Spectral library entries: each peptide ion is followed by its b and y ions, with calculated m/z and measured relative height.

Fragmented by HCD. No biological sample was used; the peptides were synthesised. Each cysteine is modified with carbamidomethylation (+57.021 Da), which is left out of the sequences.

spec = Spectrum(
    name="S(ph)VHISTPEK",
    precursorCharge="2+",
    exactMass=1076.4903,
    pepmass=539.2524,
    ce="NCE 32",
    masses=[147.113,276.155,373.208,404.133,406.219,455.753,474.256,517.217,561.288,604.249,674.372,705.297,811.431,931.392],
    heights=[75,11,69,19,100,9,12,7,52,3,74,7,15,3],
    ion=["y1","y2","y3","b3","y7^2+","y8^2+","y4","b4","y5","b5","y6","b6","y7","b8"]
)

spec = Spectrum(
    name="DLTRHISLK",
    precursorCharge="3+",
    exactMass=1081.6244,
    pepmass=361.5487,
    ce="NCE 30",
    masses=[147.113,229.118,230.660,260.197,299.190,312.167,347.229,368.709,377.240,412.225,427.764,460.313,468.767,484.306,486.267,597.372,623.326,736.410,823.442],
    heights=[83,15,4,30,4,19,60,11,9,40,100,17,4,11,34,9,68,4,6],
    ion=["y1","b2","y4^2+","y2","y5^2+","b5^2+","y3","b6^2+","y6^2+","b7^2+","y7^2+","y4","b8^2+","y8^2+","b4","y5","b5","b6","b7"]
)

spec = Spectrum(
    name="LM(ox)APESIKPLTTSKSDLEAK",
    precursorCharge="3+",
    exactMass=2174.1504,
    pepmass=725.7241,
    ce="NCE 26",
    masses=[147.113,218.150,261.127,332.164,460.277,645.351,662.336,693.371,709.398,758.375,765.940,790.430,809.457,858.448,873.978,877.463,922.504,958.023,978.510,979.511,1031.540,1079.558,1289.695],
    heights=[5,16,61,41,5,11,5,2,9,4,2,2,7,5,5,4,100,91,4,9,5,4,12],
    ion=["y1","y2","b2","b3","y4","y12^2+","y6","b13^2+","y13^2+","b7","y14^2+","y7","y15^2+","b16^2+","y16^2+","y8","y17^2+","y18^2+","y9","b18^2+","y19^2+","y10","y12"]
)

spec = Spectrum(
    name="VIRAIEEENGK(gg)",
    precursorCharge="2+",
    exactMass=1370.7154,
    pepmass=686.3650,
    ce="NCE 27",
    masses=[213.160,261.156,318.177,369.261,432.220,440.298,553.382,556.291,561.263,580.289,636.831,682.425,690.305,811.467,819.348,932.432,940.510,1003.469,1054.553,1111.574,1159.570],
    heights=[5,67,86,18,33,8,60,2,17,8,6,66,18,61,21,3,92,8,100,68,11],
    ion=["b2","y1","y2","b3","y3","b4","b5","b10^2+","y4","y9^2+","y10^2+","b6","y5","b7","y6","y7","b8","y8","b9","b10","y9"]
)